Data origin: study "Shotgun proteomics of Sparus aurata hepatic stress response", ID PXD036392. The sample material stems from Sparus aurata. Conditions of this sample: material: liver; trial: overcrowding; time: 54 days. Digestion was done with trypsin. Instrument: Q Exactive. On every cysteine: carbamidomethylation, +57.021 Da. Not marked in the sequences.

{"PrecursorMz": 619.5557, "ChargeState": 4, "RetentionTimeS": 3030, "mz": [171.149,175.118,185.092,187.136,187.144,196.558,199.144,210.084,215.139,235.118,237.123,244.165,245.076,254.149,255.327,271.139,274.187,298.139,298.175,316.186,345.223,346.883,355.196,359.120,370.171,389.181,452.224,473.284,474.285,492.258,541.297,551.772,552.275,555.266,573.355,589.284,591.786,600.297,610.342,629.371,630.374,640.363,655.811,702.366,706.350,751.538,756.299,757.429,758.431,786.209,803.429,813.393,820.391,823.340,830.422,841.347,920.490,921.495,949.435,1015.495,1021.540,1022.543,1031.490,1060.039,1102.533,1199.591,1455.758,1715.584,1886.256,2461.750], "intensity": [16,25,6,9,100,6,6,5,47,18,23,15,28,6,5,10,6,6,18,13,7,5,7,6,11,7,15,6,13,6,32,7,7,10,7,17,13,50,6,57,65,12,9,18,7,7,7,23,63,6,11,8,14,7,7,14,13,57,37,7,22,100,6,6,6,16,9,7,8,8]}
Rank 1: HPGVTVDNEVVEPSGQQLHNYR
Confidence: secure, 99%
Competing matches: none found
Modified residues: none; Calculated monoisotopic mass: 2474.1938 Da; Precursor mass error: -0.1 ppm; Explained intensity: 26%; Bonds covered: 13 of 21; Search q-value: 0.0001; Protein: Histamine N-methyltransferase (hnmt, A0A671XNE4); Residues: 78-99; Observed mass: 2474.194 Da; Residues whose order the peaks leave open: H1-P2, G3-T5, V6-D7, V10-E12, G15-Q16, N20-Y21
Marked peaks: y10++ at 600.30 | b9 at 949.44 | y1 at 175.12 | y5 at 702.37 | b2 at 235.12 | y4 at 589.28 | y10 at 1199.59 | y3 at 452.22 | b8 at 820.39 | y10-NH3++ at 591.79 | PSGQ internal at 370.17 | y11-H2O++ at 655.81 | y6-NH3 at 813.39 | y9++ 13C at 552.28 | y6 at 830.42 | b7 at 706.35 | y9++ at 551.77 | PGVT internal at 355.20 | y8 at 1015.50 | DNE internal at 359.12 | y9 at 1102.53 | PGV internal at 254.15 | b5 at 492.26
Probably co-isolated: VGNYYVPAEPK (2+, m/z 618.82): y2 at 244.17 | b3 at 271.14 | y5 at 541.30 | y6 at 640.36 | y7 at 803.43